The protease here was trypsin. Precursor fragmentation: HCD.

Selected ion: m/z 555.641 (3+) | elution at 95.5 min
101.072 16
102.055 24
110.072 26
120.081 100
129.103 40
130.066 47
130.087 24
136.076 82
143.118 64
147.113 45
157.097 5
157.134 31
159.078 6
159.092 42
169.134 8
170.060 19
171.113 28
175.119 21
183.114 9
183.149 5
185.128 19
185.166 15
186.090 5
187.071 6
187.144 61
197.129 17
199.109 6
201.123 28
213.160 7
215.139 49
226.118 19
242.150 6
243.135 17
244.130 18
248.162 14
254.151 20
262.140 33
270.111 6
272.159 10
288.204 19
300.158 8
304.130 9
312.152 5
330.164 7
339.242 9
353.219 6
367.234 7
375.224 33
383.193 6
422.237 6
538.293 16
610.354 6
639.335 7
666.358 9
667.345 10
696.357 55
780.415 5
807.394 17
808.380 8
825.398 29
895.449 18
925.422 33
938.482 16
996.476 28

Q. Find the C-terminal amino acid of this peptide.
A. K, that is, lysine.

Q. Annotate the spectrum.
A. 147.113 = y1, 262.140 = y2, 375.224 = y3, 639.335 = y5, 696.357 = y6, 825.398 = y7, 938.482 = y8, 171.113 = b2, 272.159 = b3, 129.103 = y1-H2O, 130.087 = y1-NH3, 244.130 = y2-H2O, 807.394 = y7-H2O, 808.380 = y7-NH3, 254.151 = b3-H2O, 367.234 = b4-H2O, 610.354 = b7-H2O, 143.118 = a2, 300.158 = int LEG, 102.055 = imm(E), 136.076 = imm(Y)

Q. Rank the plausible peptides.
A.
1) GLTIVGSVLEGTYLDK (almost certain)